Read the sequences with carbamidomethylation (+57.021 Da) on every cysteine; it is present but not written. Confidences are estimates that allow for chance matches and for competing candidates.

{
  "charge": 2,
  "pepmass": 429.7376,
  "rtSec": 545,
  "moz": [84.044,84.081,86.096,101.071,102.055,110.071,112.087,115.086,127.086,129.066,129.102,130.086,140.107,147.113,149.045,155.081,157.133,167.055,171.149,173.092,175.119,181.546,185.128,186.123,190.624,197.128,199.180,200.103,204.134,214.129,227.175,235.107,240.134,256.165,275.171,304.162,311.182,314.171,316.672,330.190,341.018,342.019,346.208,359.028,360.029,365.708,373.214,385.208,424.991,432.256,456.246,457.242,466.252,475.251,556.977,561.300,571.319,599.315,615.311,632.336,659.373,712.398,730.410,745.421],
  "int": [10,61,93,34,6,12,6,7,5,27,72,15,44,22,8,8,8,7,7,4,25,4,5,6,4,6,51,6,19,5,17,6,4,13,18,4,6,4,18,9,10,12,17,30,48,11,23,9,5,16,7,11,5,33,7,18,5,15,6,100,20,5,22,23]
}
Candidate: GAAK[+56.0262]EAAGK
ID confidence: probable, 90%
Mass error: -0.0 ppm; Bonds covered: 7 of 8; Residues the ladder does not order: G1-A2
Explained peaks: [(84.044, "imm E-H2O"), (84.081, "imm K-NH3"), (101.071, "a2"), (102.055, "imm E"), (129.066, "b2"), (129.102, "y1-H2O"), (130.086, "y1-NH3"), (147.113, "y1"), (186.123, "y2-H2O"), (200.103, "b3"), (204.134, "y2"), (275.171, "y3"), (330.190, "y6++"), (346.208, "y4"), (365.708, "y7++"), (385.208, "int. AK[+56.0262]E"), (456.246, "int. AAK[+56.0262]E"), (457.242, "y5-H2O"), (475.251, "y5"), (659.373, "y6"), (712.398, "y7-H2O"), (730.410, "y7")]

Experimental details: Species in the dataset: Escherichia coli and Homo sapiens. The sample: strain: A549; material: cells; treatment: no fixation; dose: 1 mM labeling reagent; time: 30 min labeling; medium: Ham's F-12K with 10% FBS. Digestion was done with trypsin. MS instrument: Orbitrap Eclipse | fragmentation: HCD.